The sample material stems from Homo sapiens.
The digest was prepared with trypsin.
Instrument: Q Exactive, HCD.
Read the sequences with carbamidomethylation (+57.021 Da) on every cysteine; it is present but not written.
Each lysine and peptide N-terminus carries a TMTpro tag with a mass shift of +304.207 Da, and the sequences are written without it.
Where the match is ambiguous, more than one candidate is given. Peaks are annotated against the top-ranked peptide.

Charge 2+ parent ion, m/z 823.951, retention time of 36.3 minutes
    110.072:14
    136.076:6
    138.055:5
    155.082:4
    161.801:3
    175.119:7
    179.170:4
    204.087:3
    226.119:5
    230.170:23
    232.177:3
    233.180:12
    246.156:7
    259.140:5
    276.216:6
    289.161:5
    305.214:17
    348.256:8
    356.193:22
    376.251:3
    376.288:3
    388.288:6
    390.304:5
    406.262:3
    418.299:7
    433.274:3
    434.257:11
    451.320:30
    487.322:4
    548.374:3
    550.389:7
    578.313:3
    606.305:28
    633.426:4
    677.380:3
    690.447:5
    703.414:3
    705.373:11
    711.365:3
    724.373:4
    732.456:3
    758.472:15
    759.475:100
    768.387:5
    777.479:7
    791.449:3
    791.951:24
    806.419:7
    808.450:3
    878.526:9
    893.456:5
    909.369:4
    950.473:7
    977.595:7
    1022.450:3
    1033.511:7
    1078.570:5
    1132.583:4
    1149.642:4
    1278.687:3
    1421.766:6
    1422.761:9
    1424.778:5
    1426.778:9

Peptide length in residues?
Peptide length = 10 residues.

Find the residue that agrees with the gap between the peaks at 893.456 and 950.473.
The gap is 57.017, which matches glycine (G), residue mass 57.021.

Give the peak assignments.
[(451.320, "y1"), (606.305, "b3"), (791.951, "prec-CH4SO(2+)"), (305.214, "intact tag"), (705.373, "b4"), (434.257, "b1"), (878.526, "y6-CH4SO"), (1033.511, "b8-CH4SO"), (806.419, "b5"), (950.473, "b7"), (550.389, "y2"), (977.595, "y7-CH4SO"), (777.479, "y5-CH4SO"), (690.447, "y4-CH4SO"), (893.456, "b6"), (633.426, "y3-CH4SO"), (1149.642, "y9-CH4SO"), (1132.583, "b9-CH4SO"), (578.313, "a3"), (677.380, "a4"), (406.262, "a1")]

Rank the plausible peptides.
EGDVTSGM[Oxidation]VK
ID confidence: 99%
Competing matches: none in contention

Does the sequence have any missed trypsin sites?
Zero.

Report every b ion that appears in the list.
b1, b3, b4, b5, b6 and b7.

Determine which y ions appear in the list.
y1 and y2.

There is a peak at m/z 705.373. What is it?
m/z 705.373 corresponds to b4, i.e. the first 4 residues (EGDV), charge 1+.